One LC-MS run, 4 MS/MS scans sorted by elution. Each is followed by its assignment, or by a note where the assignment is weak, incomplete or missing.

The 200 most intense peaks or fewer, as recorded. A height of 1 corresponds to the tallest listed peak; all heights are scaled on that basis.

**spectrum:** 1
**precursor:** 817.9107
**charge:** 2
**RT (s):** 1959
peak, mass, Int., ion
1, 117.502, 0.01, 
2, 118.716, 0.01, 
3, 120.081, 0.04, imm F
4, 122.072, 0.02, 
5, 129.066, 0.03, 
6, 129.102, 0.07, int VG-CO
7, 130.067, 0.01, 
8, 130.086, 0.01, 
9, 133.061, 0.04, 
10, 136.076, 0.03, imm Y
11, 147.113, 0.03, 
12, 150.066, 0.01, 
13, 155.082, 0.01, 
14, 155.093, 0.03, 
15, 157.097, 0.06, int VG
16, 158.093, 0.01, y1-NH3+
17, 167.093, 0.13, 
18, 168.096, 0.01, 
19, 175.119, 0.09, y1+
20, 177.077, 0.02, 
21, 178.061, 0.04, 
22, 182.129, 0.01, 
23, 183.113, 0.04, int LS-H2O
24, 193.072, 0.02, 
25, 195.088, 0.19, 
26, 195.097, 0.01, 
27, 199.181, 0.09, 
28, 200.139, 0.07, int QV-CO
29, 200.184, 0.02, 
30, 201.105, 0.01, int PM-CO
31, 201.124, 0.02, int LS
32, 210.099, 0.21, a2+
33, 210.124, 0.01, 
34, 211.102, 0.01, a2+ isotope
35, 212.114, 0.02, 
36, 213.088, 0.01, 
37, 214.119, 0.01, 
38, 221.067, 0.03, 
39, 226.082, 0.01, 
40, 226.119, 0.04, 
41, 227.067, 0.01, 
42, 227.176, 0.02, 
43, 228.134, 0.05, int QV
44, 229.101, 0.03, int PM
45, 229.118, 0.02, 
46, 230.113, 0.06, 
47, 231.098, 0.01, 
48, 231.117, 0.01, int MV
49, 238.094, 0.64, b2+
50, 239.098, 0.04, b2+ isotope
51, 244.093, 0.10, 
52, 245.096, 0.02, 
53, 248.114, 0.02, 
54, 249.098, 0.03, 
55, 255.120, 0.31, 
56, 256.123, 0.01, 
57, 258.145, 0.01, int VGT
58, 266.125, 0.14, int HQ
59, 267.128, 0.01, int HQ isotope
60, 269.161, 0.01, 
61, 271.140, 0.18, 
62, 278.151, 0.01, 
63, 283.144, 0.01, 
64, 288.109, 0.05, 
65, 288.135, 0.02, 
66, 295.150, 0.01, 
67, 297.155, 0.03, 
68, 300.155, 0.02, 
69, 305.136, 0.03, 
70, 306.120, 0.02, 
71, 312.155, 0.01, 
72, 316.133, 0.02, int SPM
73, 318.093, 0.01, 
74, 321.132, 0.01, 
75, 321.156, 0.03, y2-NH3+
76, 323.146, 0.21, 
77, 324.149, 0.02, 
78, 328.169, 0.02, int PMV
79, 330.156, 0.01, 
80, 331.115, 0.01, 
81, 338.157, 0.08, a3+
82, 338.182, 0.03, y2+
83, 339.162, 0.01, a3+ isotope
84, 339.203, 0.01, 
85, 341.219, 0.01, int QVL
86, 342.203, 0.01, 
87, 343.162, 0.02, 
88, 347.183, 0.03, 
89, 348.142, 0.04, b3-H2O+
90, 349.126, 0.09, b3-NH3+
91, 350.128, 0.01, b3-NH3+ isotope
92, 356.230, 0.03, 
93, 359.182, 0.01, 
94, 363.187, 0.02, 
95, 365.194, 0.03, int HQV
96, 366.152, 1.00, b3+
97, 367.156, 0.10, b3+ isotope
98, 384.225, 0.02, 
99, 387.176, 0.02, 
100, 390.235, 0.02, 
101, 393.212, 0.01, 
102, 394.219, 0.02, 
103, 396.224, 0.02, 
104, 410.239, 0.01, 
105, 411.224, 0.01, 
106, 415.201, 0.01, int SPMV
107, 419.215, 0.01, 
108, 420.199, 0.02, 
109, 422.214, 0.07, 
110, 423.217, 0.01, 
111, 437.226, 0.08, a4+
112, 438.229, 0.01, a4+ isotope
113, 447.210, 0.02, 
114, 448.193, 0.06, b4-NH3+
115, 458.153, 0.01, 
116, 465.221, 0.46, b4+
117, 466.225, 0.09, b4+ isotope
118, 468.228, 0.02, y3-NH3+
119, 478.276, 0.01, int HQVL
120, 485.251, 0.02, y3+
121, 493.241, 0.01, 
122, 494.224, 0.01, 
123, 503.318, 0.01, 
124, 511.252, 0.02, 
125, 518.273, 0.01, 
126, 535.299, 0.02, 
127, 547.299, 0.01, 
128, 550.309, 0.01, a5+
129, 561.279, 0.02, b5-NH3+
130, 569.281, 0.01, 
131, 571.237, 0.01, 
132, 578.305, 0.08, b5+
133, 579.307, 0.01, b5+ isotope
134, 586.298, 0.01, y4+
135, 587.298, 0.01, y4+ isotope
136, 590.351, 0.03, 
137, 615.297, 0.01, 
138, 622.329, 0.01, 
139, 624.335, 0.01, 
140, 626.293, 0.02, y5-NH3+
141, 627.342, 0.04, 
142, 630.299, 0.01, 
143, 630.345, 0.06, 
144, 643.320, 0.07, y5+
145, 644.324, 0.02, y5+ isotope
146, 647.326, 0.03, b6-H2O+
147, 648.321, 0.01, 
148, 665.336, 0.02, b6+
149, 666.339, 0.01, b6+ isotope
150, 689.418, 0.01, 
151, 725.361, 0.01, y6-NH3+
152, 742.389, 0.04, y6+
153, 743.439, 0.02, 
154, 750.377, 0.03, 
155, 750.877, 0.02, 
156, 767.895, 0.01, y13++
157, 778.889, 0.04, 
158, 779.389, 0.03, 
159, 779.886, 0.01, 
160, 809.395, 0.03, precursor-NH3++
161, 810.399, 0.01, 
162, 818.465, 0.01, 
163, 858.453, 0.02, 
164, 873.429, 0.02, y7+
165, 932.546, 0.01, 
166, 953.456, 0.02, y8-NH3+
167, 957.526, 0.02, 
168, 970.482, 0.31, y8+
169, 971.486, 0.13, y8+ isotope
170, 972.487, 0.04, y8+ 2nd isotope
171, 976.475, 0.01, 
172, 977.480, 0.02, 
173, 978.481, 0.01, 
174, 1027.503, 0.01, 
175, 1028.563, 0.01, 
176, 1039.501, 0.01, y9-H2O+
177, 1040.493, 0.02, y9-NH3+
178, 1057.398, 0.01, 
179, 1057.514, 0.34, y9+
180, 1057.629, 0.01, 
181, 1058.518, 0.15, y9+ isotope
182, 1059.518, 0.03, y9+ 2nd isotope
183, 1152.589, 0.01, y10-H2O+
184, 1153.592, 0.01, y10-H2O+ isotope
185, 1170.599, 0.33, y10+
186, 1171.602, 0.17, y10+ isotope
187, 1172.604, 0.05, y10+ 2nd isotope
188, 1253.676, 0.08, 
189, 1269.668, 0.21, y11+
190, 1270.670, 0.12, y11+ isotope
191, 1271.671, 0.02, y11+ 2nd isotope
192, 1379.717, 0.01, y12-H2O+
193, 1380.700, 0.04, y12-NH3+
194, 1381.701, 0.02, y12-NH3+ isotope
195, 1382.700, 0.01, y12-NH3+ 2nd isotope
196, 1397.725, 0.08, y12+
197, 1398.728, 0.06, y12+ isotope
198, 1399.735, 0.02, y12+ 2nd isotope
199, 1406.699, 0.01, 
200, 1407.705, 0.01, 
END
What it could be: {"[Carbamyl]-GHQVLSPMVGTFYR": "strong"}

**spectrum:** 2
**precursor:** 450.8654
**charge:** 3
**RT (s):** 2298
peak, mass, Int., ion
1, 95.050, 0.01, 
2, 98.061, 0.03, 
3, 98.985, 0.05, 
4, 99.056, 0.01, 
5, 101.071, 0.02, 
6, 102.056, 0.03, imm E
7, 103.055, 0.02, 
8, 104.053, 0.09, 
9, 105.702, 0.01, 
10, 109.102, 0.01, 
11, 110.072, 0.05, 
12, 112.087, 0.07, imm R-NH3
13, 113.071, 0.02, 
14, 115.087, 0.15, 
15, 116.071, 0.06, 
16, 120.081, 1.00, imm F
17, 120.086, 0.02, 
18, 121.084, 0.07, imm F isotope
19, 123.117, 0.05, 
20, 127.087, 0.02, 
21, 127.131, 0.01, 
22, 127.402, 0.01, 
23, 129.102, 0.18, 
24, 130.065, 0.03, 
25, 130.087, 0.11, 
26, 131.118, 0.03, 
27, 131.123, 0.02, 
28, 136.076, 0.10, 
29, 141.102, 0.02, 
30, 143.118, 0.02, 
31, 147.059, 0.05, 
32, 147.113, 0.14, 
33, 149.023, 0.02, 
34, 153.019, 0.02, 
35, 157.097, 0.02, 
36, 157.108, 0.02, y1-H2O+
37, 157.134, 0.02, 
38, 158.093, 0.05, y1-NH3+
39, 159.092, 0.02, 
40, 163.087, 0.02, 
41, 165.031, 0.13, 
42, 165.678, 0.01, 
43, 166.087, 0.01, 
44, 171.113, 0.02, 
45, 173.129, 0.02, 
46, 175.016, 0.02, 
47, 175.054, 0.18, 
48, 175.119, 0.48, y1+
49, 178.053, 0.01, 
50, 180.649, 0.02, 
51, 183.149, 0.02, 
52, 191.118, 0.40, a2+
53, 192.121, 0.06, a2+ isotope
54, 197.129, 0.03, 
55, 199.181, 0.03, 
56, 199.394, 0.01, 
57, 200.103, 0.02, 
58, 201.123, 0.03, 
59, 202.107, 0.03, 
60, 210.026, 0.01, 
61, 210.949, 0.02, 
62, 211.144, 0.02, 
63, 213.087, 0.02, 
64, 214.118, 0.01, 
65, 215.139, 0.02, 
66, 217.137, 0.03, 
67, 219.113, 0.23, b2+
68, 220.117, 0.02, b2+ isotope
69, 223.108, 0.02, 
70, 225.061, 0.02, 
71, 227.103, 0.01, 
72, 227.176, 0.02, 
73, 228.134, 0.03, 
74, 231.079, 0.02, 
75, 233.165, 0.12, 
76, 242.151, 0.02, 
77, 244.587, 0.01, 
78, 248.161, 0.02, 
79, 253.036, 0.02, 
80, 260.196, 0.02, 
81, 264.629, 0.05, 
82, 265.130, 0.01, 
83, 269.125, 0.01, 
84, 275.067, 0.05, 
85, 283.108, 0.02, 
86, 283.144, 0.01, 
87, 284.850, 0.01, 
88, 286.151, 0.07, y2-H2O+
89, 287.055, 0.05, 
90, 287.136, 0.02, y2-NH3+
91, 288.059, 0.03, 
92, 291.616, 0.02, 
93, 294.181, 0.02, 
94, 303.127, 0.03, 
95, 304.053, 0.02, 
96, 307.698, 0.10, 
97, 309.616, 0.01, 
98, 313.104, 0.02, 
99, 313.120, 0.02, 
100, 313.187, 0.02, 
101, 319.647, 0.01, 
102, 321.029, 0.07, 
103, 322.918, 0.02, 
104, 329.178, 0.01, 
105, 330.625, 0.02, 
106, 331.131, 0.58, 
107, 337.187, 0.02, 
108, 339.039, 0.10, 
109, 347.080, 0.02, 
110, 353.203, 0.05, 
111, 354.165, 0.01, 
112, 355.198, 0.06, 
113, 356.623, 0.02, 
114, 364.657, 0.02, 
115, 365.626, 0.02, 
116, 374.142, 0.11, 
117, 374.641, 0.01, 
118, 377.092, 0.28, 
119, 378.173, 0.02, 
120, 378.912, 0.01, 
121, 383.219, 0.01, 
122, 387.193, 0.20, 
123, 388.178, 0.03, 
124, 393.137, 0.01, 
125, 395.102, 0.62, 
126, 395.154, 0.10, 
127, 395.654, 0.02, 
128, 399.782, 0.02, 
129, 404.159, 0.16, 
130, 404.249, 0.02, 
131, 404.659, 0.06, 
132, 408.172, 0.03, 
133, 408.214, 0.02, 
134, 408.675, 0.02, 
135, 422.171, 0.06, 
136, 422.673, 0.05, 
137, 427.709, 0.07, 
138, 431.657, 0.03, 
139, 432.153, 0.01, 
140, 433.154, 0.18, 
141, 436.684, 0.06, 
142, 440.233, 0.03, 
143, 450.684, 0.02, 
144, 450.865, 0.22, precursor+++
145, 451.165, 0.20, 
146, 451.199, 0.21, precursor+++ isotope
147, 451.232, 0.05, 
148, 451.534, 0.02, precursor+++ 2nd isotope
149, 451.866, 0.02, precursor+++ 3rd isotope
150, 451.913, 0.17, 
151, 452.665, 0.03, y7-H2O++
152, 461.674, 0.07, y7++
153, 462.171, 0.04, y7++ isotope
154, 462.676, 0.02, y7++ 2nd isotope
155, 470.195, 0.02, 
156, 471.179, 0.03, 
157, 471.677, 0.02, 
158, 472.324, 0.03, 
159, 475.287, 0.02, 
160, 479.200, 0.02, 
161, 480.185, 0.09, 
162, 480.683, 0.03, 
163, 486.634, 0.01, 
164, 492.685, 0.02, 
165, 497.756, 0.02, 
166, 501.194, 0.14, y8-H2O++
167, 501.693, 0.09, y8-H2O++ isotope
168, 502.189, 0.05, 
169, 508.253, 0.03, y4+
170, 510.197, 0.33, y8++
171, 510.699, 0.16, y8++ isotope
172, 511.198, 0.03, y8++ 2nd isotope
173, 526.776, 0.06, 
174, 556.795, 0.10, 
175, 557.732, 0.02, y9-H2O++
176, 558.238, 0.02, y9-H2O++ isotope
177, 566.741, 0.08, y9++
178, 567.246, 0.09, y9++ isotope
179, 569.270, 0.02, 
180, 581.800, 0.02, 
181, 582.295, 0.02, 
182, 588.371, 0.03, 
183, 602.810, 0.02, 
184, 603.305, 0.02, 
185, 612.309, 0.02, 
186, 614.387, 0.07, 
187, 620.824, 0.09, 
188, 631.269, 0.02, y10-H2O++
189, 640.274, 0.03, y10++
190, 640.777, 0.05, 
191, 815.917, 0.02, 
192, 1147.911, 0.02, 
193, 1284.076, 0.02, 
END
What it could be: {"AFIPDFNGFER + a calcium ion in place of two protons (+37.947 Da) (site open)": "strong"}

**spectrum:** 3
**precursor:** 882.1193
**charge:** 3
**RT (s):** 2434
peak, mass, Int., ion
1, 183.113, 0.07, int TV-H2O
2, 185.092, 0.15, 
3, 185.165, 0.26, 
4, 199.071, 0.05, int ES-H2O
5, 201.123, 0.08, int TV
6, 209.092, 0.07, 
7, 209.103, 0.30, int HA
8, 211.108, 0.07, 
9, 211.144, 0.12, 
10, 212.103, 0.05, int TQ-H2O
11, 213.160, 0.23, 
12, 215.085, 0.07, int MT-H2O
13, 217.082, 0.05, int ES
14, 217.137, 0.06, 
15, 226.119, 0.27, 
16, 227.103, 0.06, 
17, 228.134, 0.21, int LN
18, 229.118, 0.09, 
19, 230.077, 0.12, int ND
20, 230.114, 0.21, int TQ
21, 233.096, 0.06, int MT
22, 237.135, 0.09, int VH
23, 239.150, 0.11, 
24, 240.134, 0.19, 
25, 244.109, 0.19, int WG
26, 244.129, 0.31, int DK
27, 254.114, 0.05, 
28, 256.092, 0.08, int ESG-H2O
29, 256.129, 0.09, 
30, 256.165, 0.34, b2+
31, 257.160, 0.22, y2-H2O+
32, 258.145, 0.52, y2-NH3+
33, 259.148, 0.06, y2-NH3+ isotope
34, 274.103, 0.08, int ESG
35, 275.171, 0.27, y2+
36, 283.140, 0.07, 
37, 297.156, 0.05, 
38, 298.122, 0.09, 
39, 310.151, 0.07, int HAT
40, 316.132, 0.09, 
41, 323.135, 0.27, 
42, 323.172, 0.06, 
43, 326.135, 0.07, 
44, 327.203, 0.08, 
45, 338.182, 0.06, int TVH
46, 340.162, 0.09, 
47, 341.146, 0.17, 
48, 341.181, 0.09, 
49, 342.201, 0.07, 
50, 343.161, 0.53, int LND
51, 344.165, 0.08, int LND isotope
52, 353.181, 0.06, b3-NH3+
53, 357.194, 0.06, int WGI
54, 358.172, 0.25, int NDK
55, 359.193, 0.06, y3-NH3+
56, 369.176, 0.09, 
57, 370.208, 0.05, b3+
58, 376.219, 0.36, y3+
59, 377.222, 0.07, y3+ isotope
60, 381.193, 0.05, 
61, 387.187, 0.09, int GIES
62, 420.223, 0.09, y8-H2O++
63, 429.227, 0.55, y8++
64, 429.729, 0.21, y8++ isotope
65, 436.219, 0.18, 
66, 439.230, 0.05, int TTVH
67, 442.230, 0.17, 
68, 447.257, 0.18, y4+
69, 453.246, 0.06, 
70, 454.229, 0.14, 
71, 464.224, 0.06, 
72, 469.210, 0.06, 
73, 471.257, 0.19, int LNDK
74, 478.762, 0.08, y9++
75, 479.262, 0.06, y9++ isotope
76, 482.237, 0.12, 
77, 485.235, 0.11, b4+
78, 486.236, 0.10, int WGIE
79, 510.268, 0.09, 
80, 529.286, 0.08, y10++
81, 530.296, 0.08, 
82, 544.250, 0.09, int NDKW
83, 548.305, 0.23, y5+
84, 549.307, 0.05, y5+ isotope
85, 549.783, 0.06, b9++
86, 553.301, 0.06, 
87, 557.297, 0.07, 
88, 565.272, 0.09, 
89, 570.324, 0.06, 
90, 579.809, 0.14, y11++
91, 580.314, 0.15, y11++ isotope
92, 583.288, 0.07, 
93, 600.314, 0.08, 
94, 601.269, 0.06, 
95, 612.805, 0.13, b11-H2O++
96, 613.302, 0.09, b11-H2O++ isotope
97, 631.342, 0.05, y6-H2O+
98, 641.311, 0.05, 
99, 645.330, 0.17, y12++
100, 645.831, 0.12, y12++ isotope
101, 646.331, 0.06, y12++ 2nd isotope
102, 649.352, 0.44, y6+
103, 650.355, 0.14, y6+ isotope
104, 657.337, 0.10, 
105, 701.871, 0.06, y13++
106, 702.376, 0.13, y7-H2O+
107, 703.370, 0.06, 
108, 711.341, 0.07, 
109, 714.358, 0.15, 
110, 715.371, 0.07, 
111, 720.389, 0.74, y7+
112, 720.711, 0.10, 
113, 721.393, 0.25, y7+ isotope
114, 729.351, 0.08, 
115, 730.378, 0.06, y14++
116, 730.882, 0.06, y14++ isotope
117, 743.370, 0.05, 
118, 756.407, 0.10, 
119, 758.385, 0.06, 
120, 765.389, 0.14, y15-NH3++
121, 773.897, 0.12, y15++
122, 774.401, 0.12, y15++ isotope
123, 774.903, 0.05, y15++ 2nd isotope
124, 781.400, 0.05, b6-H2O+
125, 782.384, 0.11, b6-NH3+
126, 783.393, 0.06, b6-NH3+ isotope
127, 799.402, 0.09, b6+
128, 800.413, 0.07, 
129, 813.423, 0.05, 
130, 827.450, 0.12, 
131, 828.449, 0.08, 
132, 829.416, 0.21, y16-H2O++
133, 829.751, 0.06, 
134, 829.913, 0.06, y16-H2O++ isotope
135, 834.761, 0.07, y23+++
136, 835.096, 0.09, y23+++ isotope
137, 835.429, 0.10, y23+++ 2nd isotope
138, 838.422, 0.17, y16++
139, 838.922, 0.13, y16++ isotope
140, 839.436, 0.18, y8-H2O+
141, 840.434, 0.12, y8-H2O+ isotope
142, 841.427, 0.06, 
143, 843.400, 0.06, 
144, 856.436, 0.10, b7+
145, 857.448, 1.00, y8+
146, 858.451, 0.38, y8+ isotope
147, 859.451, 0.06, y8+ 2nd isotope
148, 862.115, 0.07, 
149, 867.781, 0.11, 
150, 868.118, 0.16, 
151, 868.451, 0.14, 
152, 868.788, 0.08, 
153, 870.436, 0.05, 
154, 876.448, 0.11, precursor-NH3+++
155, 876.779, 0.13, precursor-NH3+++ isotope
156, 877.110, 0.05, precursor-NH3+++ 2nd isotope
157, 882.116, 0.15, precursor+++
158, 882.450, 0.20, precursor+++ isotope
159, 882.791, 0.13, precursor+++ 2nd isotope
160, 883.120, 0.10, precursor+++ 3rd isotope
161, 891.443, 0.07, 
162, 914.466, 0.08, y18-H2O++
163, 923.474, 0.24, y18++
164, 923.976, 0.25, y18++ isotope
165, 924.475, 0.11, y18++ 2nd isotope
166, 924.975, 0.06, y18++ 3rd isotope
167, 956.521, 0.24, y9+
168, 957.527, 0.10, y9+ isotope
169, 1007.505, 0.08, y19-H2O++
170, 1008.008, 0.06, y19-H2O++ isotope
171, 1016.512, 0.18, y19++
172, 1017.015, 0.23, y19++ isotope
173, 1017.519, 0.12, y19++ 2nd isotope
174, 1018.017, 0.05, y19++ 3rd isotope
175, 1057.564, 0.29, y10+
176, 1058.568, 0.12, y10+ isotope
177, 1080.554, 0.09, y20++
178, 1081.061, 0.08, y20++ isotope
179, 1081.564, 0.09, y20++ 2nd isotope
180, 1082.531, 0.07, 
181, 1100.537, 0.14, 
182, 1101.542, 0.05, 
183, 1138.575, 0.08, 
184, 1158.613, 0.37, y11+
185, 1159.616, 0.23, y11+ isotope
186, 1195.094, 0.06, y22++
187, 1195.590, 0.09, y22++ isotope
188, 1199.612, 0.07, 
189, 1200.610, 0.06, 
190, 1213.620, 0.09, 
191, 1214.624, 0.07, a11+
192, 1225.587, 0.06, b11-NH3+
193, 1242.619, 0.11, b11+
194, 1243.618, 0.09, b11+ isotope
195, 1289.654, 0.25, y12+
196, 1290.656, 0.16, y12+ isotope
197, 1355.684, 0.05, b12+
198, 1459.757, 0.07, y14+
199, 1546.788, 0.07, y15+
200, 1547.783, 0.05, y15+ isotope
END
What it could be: {"[Carbamyl]-VLNDKWGIESGLMTTVHATTATQK": "moderate"}

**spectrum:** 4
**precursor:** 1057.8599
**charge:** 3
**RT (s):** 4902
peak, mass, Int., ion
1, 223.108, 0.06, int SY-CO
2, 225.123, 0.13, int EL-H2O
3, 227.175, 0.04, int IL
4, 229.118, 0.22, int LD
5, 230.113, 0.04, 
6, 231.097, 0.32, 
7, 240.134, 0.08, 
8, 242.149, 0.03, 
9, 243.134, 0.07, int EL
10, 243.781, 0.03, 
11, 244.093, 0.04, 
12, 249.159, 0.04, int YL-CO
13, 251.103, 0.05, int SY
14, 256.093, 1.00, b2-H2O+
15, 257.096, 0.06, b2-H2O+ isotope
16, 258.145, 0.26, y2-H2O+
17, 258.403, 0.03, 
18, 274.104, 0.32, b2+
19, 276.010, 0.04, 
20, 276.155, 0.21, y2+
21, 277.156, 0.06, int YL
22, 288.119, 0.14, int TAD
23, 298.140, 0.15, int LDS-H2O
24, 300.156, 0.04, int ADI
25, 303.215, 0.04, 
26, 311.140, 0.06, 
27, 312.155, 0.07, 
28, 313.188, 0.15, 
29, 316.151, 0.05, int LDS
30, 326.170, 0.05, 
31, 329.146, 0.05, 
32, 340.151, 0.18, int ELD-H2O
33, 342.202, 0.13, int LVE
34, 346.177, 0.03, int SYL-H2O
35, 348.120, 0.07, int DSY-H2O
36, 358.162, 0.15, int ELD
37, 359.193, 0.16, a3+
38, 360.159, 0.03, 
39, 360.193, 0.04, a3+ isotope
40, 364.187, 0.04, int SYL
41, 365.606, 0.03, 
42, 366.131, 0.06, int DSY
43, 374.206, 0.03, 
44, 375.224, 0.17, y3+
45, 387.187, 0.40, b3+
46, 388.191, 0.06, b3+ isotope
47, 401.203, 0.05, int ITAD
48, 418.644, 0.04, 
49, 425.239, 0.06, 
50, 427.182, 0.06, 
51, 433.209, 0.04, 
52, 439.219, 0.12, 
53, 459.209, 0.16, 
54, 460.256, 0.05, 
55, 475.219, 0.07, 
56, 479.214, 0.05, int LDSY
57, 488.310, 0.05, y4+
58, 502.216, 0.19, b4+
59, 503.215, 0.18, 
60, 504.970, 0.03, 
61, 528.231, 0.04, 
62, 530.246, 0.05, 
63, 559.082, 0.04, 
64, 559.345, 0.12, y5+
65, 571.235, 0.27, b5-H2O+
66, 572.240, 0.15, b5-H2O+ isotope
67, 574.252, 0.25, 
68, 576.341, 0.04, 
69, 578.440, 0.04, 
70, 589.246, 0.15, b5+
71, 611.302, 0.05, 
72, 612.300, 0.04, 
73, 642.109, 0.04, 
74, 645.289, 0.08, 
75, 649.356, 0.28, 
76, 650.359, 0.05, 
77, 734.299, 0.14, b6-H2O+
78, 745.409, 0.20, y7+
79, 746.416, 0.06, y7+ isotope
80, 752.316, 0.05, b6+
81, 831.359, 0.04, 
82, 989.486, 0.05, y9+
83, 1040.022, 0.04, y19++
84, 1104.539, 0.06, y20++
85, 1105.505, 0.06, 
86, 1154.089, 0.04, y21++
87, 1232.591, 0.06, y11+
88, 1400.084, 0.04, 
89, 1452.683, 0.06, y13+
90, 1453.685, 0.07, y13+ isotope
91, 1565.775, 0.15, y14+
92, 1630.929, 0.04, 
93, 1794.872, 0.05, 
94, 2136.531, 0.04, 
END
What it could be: {"[Carbamyl]-TELDSYLVEITADILGYKDEDGEALVEK": "strong"}
Species: Vibrio anguillarum

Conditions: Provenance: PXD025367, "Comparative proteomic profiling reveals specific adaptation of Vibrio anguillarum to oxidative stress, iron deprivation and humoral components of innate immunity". The sample analysed here came from Vibrio anguillarum. The study examines how the fish pathogen Vibrio anguillarum adapts its proteome to conditions mimicking vibriosis: growth phase, oxidative stress, iron limitation and exposure to salmon serum (complement). Cell pellets and secretomes were profiled by label-free proteomics. Proteolysis: trypsin. Instrument = Q Exactive; fragmentation = HCD.